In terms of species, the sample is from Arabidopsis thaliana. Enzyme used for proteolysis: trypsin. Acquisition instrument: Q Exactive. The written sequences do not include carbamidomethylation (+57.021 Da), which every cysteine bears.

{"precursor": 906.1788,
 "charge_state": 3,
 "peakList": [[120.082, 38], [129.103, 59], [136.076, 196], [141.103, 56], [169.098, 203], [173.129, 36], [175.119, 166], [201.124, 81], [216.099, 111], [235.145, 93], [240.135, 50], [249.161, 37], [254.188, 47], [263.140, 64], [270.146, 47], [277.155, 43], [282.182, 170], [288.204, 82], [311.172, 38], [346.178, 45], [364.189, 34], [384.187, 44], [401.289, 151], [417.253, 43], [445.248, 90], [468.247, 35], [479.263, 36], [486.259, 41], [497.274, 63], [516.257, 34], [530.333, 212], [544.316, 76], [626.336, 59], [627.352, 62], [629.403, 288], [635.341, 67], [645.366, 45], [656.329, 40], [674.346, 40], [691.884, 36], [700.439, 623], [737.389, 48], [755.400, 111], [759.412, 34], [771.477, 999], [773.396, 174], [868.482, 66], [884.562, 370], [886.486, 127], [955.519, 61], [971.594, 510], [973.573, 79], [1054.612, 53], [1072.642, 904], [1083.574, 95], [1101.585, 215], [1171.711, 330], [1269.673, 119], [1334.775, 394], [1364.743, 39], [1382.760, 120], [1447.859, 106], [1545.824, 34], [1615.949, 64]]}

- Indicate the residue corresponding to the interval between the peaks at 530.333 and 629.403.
  That is a gap of 99.070, so it matches valine (V) (residue mass 99.068).

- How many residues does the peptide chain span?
  25 residues.

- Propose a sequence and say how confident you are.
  {"EKLDSTVISQPAIYVTSLAAVELLR": "99%"}

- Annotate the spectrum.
  - immonium Y, 136.076
- int(PA-CO), 141.103
- int(PA), 169.098
- int(TV-CO), 173.129
- y1, 175.119
- int(TV), 201.124
- int(SQ), 216.099
- int(YV-CO), 235.145
- b2-H2O, 240.135
- int(IY-CO), 249.161
- int(YV), 263.140
- int(IY), 277.155
- int(PAI), 282.182
- y2, 288.204
- int(YVT-H2O), 346.178
- int(YVT), 364.189
- int(SQPA), 384.187
- y3, 401.289
- int(PAIY), 445.248
- b4-H2O, 468.247
- b4, 486.259
- y4, 530.333
- int(PAIYV), 544.316
- b12-H2O^2+, 626.336
- y5, 629.403
- b12^2+, 635.341
- int(PAIYVT), 645.366
- b6-H2O, 656.329
- b6, 674.346
- b13^2+, 691.884
- y6, 700.439
- b7-H2O, 755.400
- y7, 771.477
- b8-H2O, 868.482
- y8, 884.562
- b8, 886.486
- b9-H2O, 955.519
- y9, 971.594
- y10, 1072.642
- b10-H2O, 1083.574
- b10, 1101.585
- y11, 1171.711
- b12, 1269.673
- y12, 1334.775
- b13-H2O, 1364.743
- b13, 1382.760
- y13, 1447.859
- b14, 1545.824
- y15, 1615.949

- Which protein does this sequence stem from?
  (thale cress) hypothetical protein (AN1_LOCUS9423, A0A5S9X2M9), residues 139 to 163; the same sequence is also encoded elsewhere (other genes: 3).

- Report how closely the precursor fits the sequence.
  Compared with the calculated m/z (906.1759), the error amounts to +3.2 ppm.

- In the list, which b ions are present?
  b4, b6, b8, b10, b12, b13 and b14.